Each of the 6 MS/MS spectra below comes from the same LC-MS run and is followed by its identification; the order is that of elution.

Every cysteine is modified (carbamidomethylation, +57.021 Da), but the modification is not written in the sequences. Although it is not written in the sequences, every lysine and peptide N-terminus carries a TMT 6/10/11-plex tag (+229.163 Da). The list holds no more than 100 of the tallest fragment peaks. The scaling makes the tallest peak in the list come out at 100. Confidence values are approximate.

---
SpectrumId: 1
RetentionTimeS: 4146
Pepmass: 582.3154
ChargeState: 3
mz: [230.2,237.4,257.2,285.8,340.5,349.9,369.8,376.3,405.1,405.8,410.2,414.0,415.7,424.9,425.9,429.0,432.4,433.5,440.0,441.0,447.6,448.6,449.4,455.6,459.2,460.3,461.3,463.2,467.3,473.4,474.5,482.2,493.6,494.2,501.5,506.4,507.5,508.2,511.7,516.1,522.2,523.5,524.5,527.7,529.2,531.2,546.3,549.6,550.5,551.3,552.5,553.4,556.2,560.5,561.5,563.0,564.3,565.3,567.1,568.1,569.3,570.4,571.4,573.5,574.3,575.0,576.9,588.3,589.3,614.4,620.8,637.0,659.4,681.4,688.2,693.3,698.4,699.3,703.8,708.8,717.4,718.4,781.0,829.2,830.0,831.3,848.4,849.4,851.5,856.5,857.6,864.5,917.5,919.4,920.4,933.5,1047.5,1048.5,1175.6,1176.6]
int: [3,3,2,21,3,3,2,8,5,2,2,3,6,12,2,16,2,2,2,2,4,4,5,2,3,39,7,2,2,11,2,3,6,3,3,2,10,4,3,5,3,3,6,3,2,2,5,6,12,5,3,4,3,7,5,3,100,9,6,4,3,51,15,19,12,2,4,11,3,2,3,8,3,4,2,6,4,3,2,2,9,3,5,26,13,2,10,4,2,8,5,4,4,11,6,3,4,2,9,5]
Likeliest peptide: TEEQMAQQPPK (very strong)
Formula: C69[13C]8H127N17[15N]2O24S; Intensity explained: 34%
Fragment ions: 376.3 = y1 +K, 473.4 = y2 +P, 570.4 = y3 +P, 285.8 = y3++, 698.4 = y4 +Q, 449.4 = y6++ +AQ, 717.4 = b4, 848.4 = b5 +M, 424.9 = b5++, 919.4 = b6 +A, 1047.5 = b7 +Q, 1175.6 = b8 +Q, 588.3 = b8++, 637.0 = b9++ +P, 553.4 = y3-NH3, 681.4 = y4-NH3, 460.3 = b2 or b6++, 474.5 = y2 isotope, 718.4 = b4 isotope, 849.4 = b5 isotope, 920.4 = b6 isotope, 1048.5 = b7 isotope, 1176.6 = b8 isotope

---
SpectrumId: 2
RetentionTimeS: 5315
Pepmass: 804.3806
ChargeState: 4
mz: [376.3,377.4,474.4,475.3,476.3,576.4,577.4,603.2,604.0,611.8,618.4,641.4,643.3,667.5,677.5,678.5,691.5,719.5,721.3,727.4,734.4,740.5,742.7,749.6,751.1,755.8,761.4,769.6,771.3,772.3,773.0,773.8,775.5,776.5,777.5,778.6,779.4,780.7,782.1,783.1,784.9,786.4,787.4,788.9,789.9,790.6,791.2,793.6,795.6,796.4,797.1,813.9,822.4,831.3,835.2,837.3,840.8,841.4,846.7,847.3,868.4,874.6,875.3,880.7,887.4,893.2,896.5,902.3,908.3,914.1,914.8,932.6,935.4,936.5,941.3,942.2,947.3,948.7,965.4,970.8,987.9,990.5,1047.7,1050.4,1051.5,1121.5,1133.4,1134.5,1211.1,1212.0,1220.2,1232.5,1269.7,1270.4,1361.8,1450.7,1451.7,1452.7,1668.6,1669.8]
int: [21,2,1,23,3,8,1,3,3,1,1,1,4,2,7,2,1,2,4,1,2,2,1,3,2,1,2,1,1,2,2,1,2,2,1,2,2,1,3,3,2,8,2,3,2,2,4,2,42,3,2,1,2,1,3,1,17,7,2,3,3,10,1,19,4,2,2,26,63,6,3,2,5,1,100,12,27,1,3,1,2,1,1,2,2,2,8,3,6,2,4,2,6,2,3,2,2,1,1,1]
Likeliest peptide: VNFSEEGETEEDDQDSSHSSVTTVK (strong)
Formula: C127[13C]8H210N32[15N]2O56; Intensity explained: 16%
Fragment ions: 376.3 = y1 +K, 475.3 = y2 +V, 576.4 = y3 +T, 935.4 = b6, 1220.2 = b20++, 840.8 = y21-H2O+++, 1211.1 = b20-H2O++, 377.4 = y1 isotope, 476.3 = y2 isotope, 577.4 = y3 isotope, 936.5 = b6 isotope

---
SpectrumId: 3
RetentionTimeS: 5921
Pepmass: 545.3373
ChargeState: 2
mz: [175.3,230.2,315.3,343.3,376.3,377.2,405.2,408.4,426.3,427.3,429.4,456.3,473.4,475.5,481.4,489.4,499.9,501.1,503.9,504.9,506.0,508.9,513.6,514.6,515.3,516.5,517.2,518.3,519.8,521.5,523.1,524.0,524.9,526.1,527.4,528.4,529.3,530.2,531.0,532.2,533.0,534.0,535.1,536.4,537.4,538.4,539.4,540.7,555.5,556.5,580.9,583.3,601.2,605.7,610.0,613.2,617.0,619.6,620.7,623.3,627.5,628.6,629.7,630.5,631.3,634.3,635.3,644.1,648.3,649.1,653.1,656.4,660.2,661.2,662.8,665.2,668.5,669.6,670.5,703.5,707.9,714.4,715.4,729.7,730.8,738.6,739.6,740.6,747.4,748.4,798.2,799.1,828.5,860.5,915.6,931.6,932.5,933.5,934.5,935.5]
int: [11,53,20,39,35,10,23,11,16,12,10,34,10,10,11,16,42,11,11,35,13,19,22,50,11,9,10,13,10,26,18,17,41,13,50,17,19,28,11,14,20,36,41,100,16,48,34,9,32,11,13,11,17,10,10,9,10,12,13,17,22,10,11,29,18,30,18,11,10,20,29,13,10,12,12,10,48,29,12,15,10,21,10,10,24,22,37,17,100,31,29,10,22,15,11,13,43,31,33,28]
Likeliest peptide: IIVLCSR (very strong)
Formula: C45[13C]4H89N12[15N]O12S; Intensity explained: 29%
Fragment ions: 175.3 = y1 +R, 535.1 = y4 +LCS, 634.3 = y5 +V, 747.4 = y6 +I, 343.3 = b1 +I, 456.3 = b2 +I, 555.5 = b3 +V, 668.5 = b4 +L, 828.5 = b5 +C, 915.6 = b6 +S, 405.2 = y3-NH3, 517.2 = y4-H2O, 518.3 = y4-NH3, 315.3 = a1, 527.4 = a3, 536.4 = prec-H2O++, 556.5 = b3 isotope, 748.4 = y6 isotope

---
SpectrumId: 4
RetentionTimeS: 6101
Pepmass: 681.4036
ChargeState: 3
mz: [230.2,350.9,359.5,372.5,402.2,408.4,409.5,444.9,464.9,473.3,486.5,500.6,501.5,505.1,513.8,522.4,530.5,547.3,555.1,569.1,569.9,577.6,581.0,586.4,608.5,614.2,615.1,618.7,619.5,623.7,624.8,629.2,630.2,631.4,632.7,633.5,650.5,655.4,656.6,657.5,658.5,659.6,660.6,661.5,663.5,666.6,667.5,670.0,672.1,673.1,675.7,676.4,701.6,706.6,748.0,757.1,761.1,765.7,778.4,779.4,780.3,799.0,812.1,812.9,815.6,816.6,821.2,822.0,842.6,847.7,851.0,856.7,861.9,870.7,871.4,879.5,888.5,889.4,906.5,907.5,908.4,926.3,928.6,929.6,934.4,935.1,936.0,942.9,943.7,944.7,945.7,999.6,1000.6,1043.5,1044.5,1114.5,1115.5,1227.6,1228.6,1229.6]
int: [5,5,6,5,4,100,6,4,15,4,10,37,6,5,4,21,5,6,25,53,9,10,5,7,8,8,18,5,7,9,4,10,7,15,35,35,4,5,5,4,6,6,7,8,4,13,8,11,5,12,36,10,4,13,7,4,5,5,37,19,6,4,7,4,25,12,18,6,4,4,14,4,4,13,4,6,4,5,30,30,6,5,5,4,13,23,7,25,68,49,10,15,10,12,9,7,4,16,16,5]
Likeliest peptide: IKDLAHQFTQVQR (very strong)
Formula: C86[13C]8H154N24[15N]2O24; Intensity explained: 47%
Fragment ions: 402.2 = y3 +VQR, 530.5 = y4 +Q, 631.4 = y5 +T, 778.4 = y6 +F, 906.5 = y7 +Q, 1043.5 = y8 +H, 522.4 = y8++, 1114.5 = y9 +A, 1227.6 = y10 +L, 815.6 = b3 +IKD, 408.4 = b3++, 928.6 = b4 +L, 464.9 = b4++, 999.6 = b5 +A, 500.6 = b5++, 569.1 = b6++ +H, 632.7 = b7++ +Q, 706.6 = b8++ +F, 757.1 = b9++ +T, 821.2 = b10++ +Q, 870.7 = b11++ +V, 934.4 = b12++ +Q, 623.7 = b12+++ or b7-H2O++, 675.7 = prec-H2O+++, 779.4 = y6 isotope, 816.6 = b3 isotope, 929.6 = b4 isotope, 1000.6 = b5 isotope, 1044.5 = y8 isotope, 1115.5 = y9 isotope

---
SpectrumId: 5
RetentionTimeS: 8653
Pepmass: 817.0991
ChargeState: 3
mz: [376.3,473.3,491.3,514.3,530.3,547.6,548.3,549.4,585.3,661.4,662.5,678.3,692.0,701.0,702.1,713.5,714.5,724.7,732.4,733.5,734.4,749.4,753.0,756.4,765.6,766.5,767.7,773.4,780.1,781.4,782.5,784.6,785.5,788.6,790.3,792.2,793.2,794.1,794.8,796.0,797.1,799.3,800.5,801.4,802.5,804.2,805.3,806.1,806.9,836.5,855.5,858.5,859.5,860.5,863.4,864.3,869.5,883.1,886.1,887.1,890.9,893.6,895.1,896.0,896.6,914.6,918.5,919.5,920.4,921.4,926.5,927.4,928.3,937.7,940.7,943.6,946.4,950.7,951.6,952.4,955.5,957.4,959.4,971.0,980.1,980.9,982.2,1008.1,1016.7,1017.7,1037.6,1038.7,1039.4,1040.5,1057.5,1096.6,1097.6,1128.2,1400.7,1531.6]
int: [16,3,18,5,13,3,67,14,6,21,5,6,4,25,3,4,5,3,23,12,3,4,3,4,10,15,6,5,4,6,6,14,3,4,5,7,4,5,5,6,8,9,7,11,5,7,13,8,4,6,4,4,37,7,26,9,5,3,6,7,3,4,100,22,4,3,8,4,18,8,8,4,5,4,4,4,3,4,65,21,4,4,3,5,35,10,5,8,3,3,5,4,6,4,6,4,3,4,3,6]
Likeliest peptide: NGIAFMGPPSQAMWALGDK (very strong)
Formula: C105[13C]8H175N25[15N]2O29S2; Intensity explained: 58%
Fragment ions: 376.3 = y1 +K, 491.3 = y2 +D, 548.3 = y3 +G, 661.4 = y4 +L, 918.5 = y6 +WA, 765.6 = y12++, 794.1 = y13++ +G, 514.3 = b3 +NGI, 585.3 = b4 +A, 863.4 = b6 +FM, 920.4 = b7 +G, 1017.7 = b8 +P, 1400.7 = b12, 701.0 = b12++, 766.5 = b13++ +M, 895.1 = b15++ +WA, 951.6 = b16++ +L, 980.1 = b17++ +G, 473.3 = y2-H2O, 530.3 = y3-H2O, 1096.6 = b9-H2O, 732.4 = y5 or b5, 859.5 = y14++ or b14++, 549.4 = y3 isotope, 662.5 = y4 isotope, 864.3 = b6 isotope, 919.5 = y6 isotope, 921.4 = b7 isotope

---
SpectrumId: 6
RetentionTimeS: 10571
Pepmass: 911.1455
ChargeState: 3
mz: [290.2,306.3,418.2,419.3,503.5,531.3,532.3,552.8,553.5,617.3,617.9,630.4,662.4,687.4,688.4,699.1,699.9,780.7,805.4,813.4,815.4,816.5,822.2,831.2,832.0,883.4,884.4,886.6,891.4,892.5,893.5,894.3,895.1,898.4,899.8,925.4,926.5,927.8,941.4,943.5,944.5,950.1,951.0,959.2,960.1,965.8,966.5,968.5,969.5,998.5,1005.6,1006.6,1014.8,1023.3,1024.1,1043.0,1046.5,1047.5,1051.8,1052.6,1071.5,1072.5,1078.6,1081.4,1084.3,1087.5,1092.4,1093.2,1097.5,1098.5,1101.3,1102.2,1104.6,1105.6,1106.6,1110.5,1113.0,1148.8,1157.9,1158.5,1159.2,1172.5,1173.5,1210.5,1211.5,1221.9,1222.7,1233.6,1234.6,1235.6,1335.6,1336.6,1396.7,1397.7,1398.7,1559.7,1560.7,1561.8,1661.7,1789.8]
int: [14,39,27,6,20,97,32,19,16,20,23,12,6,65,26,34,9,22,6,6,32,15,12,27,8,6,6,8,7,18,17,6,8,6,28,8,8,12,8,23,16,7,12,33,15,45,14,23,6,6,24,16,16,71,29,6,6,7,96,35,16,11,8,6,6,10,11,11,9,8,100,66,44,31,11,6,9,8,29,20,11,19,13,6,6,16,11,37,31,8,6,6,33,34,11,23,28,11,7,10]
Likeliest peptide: FATLTELVEYYTQQQGVLQDR (very strong)
Formula: C120[13C]4H192N29[15N]O39; Intensity explained: 63%
Fragment ions: 290.2 = y2 +DR, 418.2 = y3 +Q, 531.3 = y4 +L, 630.4 = y5 +V, 687.4 = y6 +G, 815.4 = y7 +Q, 943.5 = y8 +Q, 1071.5 = y9 +Q, 1172.5 = y10 +T, 1335.6 = y11 +Y, 662.4 = b4, 892.5 = b6 +TE, 1005.6 = b7 +L, 503.5 = b7++, 1104.6 = b8 +V, 1233.6 = b9 +E, 1396.7 = b10 +Y, 699.1 = b10++, 1559.7 = b11 +Y, 780.7 = b11++, 831.2 = b12++ +T, 895.1 = b13++ +Q, 959.2 = b14++ +Q, 1023.3 = b15++ +Q, 1051.8 = b16++ +G, 1101.3 = b17++ +V, 1157.9 = b18++ +L, 1221.9 = b19++ +Q, 925.4 = y8-H2O, 805.4 = y13-H2O++, 950.1 = b14-H2O++, 1148.8 = b18-H2O++, 1092.4 = y18++ or b17-H2O++, 419.3 = y3 isotope, 532.3 = y4 isotope, 688.4 = y6 isotope, 816.5 = y7 isotope, 944.5 = y8 isotope, 1006.6 = b7 isotope, 1072.5 = y9 isotope, 1105.6 = b8 isotope, 1173.5 = y10 isotope, 1234.6 = b9 isotope, 1336.6 = y11 isotope, 1397.7 = b10 isotope, 1560.7 = b11 isotope

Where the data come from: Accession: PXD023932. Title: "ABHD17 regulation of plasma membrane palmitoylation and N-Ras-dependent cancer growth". Origin (species): Homo sapiens. The study characterises ABD957, a selective covalent inhibitor of ABHD17 depalmitoylases, and its effects on N-Ras and proteome-wide protein palmitoylation in NRAS-mutant acute myeloid leukemia cells. OCI-AML3 cells were treated with inhibitors (for example ABD957 or Palmostatin M) and metabolically labelled in situ with the alkyne fatty acid probe 17-ODYA. Labelled proteins were then enriched and quantified by LC-MS. Digestion: trypsin. The fragmentation method was CID. Fragment masses are of low resolution, good to about 0.5 m/z.